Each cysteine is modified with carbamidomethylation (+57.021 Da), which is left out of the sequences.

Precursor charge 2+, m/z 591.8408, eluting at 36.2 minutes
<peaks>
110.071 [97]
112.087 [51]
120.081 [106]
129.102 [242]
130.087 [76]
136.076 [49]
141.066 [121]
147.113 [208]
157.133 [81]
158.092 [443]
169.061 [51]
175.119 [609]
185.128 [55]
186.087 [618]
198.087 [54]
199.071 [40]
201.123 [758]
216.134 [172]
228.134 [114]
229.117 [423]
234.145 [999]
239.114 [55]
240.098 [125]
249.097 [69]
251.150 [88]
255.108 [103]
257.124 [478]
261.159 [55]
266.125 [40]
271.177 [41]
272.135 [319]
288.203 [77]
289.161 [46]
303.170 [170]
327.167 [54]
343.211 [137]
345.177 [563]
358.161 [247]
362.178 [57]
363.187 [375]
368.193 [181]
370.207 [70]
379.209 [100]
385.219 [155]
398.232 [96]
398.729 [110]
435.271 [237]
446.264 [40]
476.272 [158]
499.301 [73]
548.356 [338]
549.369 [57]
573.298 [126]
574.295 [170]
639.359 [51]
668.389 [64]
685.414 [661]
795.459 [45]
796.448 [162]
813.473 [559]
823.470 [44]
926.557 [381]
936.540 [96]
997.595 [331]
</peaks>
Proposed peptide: NAALQHLFIR
Assignment confidence: 0.99
PTMs: none
Elemental formula: C54H87N17O13
Calculated monoisotopic mass: 1181.6669 Da
Matched intensity: 49%
Bonds covered: 8 of 9
Measured neutral mass: 1181.667 Da
Order not shown by the fragments: N1-A2
Peak identities: {"imm. H": 110.071, "imm. R-17": 112.087, "imm. F": 120.081, "AL-28 internal": 157.133, "a2": 158.092, "b2-17": 169.061, "y1": 175.119, "AL internal": 185.128, "b2": 186.087, "b3-18": 239.114, "b3-17": 240.098, "HL internal": 251.150, "b3": 257.124, "LF internal": 261.159, "QH internal": 266.125, "y2-17": 271.177, "y2": 288.203, "y5^2": 343.211, "b4": 370.207, "LQH internal": 379.209, "y6-17^2": 398.729, "y3": 435.271, "y8^2": 499.301, "y4": 548.356, "y5-17": 668.389, "y5": 685.414, "y6-17": 796.448, "y6": 813.473, "y7": 926.557, "y8": 997.595}

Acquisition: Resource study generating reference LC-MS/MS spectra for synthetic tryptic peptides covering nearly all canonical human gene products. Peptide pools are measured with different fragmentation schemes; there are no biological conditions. Experimental condition: run type: standard. The experiment used HCD for fragmentation. Source: synthetic peptides.